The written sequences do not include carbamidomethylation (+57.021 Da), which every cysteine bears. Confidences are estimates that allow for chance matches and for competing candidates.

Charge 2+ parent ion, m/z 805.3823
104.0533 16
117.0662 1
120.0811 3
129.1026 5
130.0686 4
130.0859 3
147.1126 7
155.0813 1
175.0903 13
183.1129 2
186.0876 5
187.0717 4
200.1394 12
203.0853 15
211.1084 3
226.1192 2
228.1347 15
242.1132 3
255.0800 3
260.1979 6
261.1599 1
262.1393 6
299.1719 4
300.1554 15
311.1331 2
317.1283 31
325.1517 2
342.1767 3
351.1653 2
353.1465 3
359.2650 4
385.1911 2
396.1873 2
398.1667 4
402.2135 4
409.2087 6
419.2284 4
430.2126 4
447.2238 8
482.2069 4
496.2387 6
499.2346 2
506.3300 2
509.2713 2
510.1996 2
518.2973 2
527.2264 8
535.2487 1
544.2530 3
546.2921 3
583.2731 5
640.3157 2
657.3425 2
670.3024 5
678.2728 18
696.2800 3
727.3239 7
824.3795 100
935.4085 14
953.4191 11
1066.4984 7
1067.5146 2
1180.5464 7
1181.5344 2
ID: MANLNLEPGSSSFDK
Certainty: high
Error: +2.9 ppm; Explained intensity: 75%; Backbone bonds with an ion: 13 of 14
Peaks accounted for: {"y1": 147.1126, "y2": 262.1393, "y3": 409.2087, "y4": 496.2387, "y5": 583.2731, "y6": 670.3024, "y7": 727.3239, "y8": 824.3795, "y9": 953.4191, "y10": 1066.4984, "y11": 1180.5464, "b2": 203.0853, "b3": 317.1283, "b4": 430.2126, "b5": 544.2530, "b6": 657.3425, "y1-H2O": 129.1026, "y1-NH3": 130.0859, "y9-H2O": 935.4085, "b5-NH3": 527.2264, "b6-NH3": 640.3157, "a2": 175.0903, "a4": 402.2135, "int PG": 155.0813, "int AN": 186.0876, "int NL-CO": 200.1394, "int NL": 228.1347, "int PGS": 242.1132, "int ANL": 299.1719, "int NLN": 342.1767, "imm M": 104.0533, "imm F": 120.0811}

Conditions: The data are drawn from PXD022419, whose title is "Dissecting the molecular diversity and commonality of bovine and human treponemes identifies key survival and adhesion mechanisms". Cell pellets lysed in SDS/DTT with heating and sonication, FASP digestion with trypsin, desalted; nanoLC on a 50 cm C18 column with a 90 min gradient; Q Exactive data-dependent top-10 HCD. Proteolytic enzyme: trypsin. The measurements were made on Q Exactive.